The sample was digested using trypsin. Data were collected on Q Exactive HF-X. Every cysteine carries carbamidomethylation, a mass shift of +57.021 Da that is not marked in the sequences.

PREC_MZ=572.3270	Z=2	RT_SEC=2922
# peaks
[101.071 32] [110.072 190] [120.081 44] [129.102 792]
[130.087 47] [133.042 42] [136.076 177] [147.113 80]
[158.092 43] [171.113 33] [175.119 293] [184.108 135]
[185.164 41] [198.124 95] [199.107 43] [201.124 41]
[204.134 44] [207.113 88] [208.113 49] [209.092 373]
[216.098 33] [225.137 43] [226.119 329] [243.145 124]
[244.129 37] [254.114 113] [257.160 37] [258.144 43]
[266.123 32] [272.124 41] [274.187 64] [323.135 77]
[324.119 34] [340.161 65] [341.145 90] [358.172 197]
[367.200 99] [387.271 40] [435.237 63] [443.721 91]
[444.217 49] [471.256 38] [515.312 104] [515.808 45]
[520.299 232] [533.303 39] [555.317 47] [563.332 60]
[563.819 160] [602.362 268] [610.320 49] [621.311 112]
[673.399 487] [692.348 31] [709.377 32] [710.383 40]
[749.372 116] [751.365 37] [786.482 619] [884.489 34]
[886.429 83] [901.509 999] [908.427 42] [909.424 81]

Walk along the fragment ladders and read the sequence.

Converting the precursor at m/z 572.3270 (2+) to neutral mass gives 1142.639 Da.

y ladder as read from the C-terminus, with water plus a proton (19.018) as the base:
y1 175.119: +156.101 = R
y2 274.187: +99.068 = V
y3 387.271: +113.084 = L/I
y5 602.362: +215.091 = tentatively N + T, or Q + S, order unknown
y6 673.399: +71.037 = A
y7 786.482: +113.083 = L/I
y8 901.509: +115.027 = D
From the final y ion to the full peptide (MH+): 242.14 = tentatively E + L/I, or K + N, order unknown

With a proton (1.007) as the starting point, the b ladder from the N-terminus reads:
b2 243.145: +242.138 = tentatively E + L/I, or K + N, order unknown
b3 358.172: +115.027 = D
b4 471.256: +113.084 = L/I

Partial sequence: <242.138>DLA<215.091>LVR. L = Leu or Ile.

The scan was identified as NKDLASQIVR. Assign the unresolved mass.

NK accounts for the 242.138 gap (calc. 242.138).
SQ accounts for the 215.091 gap (calc. 215.091).
The whole peptide comes to 1142.641 Da, against 1142.639 measured.

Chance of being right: 0.99
Explained peaks:
y1	175.119
y2	274.187
y3	387.271
y5	602.362
y6	673.399
y7	786.482
y8	901.509
b2	243.145
b3	358.172
b4	471.256
y1-NH3	158.092
y2-NH3	257.160
y8-NH3	884.489
b2-H2O	225.137
b2-NH3	226.119
b3-H2O	340.161
b3-NH3	341.145
precursor-NH3^2	563.819
int(SQ)	216.098
int(KD)	244.129
imm Q	101.071